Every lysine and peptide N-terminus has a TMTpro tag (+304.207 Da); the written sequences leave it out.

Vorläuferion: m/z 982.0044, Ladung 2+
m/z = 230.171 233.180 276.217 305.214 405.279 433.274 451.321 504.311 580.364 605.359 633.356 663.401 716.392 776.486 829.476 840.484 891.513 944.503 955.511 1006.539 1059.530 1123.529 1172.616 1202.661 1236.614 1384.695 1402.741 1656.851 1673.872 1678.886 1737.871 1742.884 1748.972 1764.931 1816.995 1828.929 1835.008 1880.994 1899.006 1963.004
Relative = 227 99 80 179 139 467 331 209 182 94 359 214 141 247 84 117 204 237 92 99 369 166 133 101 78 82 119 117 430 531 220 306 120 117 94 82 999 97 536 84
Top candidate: QAEM(+15.99)LDDLM(+15.99)EK (99%)
PTMs: oxidation on M4 and oxidation on M9 | Elemental formula: C70[13C]14H141N15[15N]4O29S2 | Calculated mass: 1961.9935 Da | Precursor error: +0.4 ppm | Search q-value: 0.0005 | Order not shown by the fragments: M4-D6
Peak assignments:
- 451.321: y1
- 580.364: y2
- 840.484: y4
- 955.511: y5
- 433.274: b1
- 504.311: b2
- 633.356: b3
- 1123.529: b7
- 1236.614: b8
- 663.401: y3-CH4SO
- 776.486: y4-CH4SO
- 891.513: y5-CH4SO
- 1006.539: y6-CH4SO
- 716.392: b4-CH4SO
- 829.476: b5-CH4SO
- 944.503: b6-CH4SO
- 1059.530: b7-CH4SO
- 1172.616: b8-CH4SO
- 405.279: a1
- 605.359: a3
- 1963.004: parent
- 305.214: tag ion

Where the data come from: Sample source (organism): Homo sapiens. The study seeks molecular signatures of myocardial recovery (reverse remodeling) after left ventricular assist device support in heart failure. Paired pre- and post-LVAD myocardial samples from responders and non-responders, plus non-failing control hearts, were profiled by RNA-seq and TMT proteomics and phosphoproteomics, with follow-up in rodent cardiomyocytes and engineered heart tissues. The protease used was trypsin. The instrument was Q Exactive HF-X. Fragment m/z values are singly charged equivalents where a charge could be assigned, and as recorded otherwise.